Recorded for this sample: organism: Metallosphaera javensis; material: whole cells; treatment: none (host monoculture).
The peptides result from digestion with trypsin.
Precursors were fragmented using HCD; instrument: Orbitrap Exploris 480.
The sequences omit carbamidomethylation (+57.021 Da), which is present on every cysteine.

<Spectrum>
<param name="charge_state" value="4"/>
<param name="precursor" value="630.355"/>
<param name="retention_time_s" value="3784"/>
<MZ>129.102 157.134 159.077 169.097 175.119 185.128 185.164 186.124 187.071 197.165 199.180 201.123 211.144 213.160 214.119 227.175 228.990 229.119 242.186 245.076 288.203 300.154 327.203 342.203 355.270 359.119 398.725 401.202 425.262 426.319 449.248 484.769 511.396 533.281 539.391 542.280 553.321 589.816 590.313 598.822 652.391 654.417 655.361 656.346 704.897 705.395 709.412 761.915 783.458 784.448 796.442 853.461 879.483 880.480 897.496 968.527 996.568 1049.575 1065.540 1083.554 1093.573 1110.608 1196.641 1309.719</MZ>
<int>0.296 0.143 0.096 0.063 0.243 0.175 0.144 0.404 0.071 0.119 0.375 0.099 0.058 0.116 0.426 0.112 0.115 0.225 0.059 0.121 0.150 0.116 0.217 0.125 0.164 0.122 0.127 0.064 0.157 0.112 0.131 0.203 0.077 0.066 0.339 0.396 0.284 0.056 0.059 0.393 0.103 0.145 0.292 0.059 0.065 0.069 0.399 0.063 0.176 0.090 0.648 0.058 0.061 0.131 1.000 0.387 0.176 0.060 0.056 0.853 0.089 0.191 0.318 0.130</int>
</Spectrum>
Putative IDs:
1. KIIAIDENVNVLIDATSGVQHLR, 0.99
Elemental formula: C110H188N32O35; Theoretical neutral mass: 2517.3915 Da; Cleavages seen: 19 of 22; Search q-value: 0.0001; Stretches of unproven order: K1-I2, A4-I5, A15-T16
Peak annotations:
* 175.119 = y(1)
* 288.203 = y(2)
* 425.262 = y(3)
* 553.321 = y(4)
* 652.391 = y(5)
* 709.412 = y(6)
* 796.442 = y(7)
* 398.725 = y(7)++
* 968.527 = y(9)
* 484.769 = y(9)++
* 1083.554 = y(10)
* 542.280 = y(10)++
* 1196.641 = y(11)
* 598.822 = y(11)++
* 1309.719 = y(12)
* 655.361 = y(12)++
* 704.897 = y(13)++
* 761.915 = y(14)++
* 242.186 = b(2)
* 355.270 = b(3)
* 539.391 = b(5)
* 654.417 = b(6)
* 783.458 = b(7)
* 897.496 = b(8)
* 996.568 = b(9)
* 1110.608 = b(10)
* 1065.540 = y(10)-H2O
* 533.281 = y(10)-H2O++
* 589.816 = y(11)-H2O++
* 590.313 = y(11)-NH3++
* 879.483 = b(8)-H2O
* 880.480 = b(8)-NH3
* 511.396 = a(5)
* 157.134 = IA-CO internal
* 159.077 = DA-CO internal
* 185.128 = IA internal
* 185.164 = VL-CO internal
* 186.124 = NV-CO internal
* 187.071 = DA internal
* 199.180 = II-CO internal
* 201.123 = ID-CO internal
* 213.160 = VL internal
* 214.119 = NV internal
* 227.175 = II internal
* 229.119 = ID internal
* 245.076 = DE internal
* 300.154 = AID internal
* 327.203 = NVL internal
* 342.203 = LID internal
* 359.119 = DEN internal
* 401.202 = IDAT internal
* 705.395 = y(13)++ iso1